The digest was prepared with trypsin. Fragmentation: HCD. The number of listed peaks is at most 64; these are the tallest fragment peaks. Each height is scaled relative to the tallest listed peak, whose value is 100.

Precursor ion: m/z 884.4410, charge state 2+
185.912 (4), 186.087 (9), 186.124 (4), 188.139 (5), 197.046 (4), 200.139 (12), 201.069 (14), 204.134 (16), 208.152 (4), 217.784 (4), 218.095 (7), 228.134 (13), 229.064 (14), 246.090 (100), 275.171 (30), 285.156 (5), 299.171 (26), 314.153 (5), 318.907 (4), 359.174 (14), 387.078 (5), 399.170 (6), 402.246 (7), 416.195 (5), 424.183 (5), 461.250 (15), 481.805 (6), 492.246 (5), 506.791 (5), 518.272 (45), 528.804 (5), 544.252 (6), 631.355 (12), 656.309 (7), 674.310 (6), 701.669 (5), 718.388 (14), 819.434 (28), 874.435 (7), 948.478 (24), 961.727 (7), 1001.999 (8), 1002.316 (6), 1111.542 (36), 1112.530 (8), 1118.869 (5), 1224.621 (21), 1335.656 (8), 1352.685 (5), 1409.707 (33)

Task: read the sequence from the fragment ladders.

Since the precursor at m/z 884.4410 has charge 2+, its neutral mass is 1766.867 Da.

Beginning at water plus a proton (19.018), read the y ions from the C-terminus:
y2 204.134: +185.116 = a gap, perhaps G + K
y3 275.171: +71.037 = A
y4 461.250: +186.079 = W
y5 518.272: +57.022 = G
y6 631.355: +113.083 = L/I
y7 718.388: +87.033 = S
y8 819.434: +101.046 = T
y9 948.478: +129.044 = E
y10 1111.542: +163.064 = Y
y11 1224.621: +113.079 = L/I
y12 1352.685: +128.064 = Q
y13 1409.707: +57.022 = G
The gap from the last y ion to the whole peptide (MH+) is 358.17, which corresponds to a gap, left open

For the b series, read from the N-terminus and start from a proton (1.007):
b2 246.090: +245.083 = a gap, perhaps M + N
b3 359.174: +113.084 = L/I
b4 416.195: +57.021 = G
b5 544.252: +128.057 = Q

Combined: {245.083}LGQLYETSLGWA{185.116}. These steps give only the mass of each gap. Leu and Ile weigh the same, so both are written L.

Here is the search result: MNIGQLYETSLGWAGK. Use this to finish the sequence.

Gap 245.083 -> MN (245.083)
Gap 185.116 -> GK (185.116)
Total: 1766.866 Da calculated, 1766.867 Da from the precursor.

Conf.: 99%
Explained peaks:
| m/z | ion |
|---|---|
| 186.087 | int(GQ) |
| 186.124 | y2-H2O |
| 200.139 | int(NI-CO) |
| 204.134 | y2 |
| 218.095 | a2 |
| 228.134 | int(NI) |
| 229.064 | b2-NH3 |
| 246.090 | b2 |
| 275.171 | y3 |
| 285.156 | int(NIG) |
| 299.171 | int(IGQ) |
| 359.174 | b3 |
| 399.170 | b4-NH3 |
| 416.195 | b4 |
| 461.250 | y4 |
| 518.272 | y5 |
| 544.252 | b5 |
| 631.355 | y6 |
| 718.388 | y7 |
| 819.434 | y8 |
| 948.478 | y9 |
| 1111.542 | y10 |
| 1224.621 | y11 |
| 1335.656 | y12-NH3 |
| 1352.685 | y12 |
| 1409.707 | y13 |